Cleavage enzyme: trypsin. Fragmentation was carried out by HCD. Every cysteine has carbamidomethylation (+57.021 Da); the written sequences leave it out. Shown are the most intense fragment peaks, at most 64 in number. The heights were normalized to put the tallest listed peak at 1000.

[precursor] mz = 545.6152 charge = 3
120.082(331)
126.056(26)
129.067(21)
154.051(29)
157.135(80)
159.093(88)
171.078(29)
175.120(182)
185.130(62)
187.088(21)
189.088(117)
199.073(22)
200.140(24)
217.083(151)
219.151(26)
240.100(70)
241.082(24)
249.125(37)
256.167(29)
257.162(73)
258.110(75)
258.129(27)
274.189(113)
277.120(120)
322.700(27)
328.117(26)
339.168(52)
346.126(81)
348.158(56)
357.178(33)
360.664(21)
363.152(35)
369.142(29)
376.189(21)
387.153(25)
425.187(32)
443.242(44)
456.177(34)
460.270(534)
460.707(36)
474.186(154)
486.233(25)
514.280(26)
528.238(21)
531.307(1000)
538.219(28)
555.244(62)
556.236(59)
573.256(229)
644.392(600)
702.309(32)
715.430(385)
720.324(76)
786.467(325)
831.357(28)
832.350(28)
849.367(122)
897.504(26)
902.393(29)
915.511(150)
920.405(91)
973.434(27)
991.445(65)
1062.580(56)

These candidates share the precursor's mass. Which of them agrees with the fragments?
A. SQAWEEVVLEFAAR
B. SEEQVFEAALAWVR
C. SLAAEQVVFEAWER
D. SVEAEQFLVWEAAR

B - SEEQVFEAALAWVR. Matched fragment ions of the b and y series: 1 for A, 18 for B, 1 for C and 1 for D.

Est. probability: 99%
Labelled peaks: 175.120 y1, 274.189 y2, 460.270 y3, 531.307 y4, 644.392 y5, 322.700 y5^2+, 715.430 y6, 786.467 y7, 915.511 y8, 1062.580 y9, 217.083 b2, 346.126 b3, 474.186 b4, 573.256 b5, 720.324 b6, 849.367 b7, 920.405 b8, 991.445 b9, 257.162 y2-17, 443.242 y3-17, 514.280 y4-17, 897.504 y8-18, 199.073 b2-18, 328.117 b3-18, 456.177 b4-18, 555.244 b5-18, 702.309 b6-18, 831.357 b7-18, 902.393 b8-18, 973.434 b9-18, 189.088 a2, 157.135 AL-28 internal, 185.130 AL internal, 240.100 EQ-18 internal, 249.125 FE-28 internal, 256.167 AAL internal, 258.110 EQ internal, 277.120 FE internal, 339.168 EQV-18 internal, 348.158 FEA internal, 357.178 EQV internal, 369.142 EEQ-18 internal, 376.189 VFE internal, 387.153 EEQ internal, 120.082 Imm-F, 159.093 Imm-W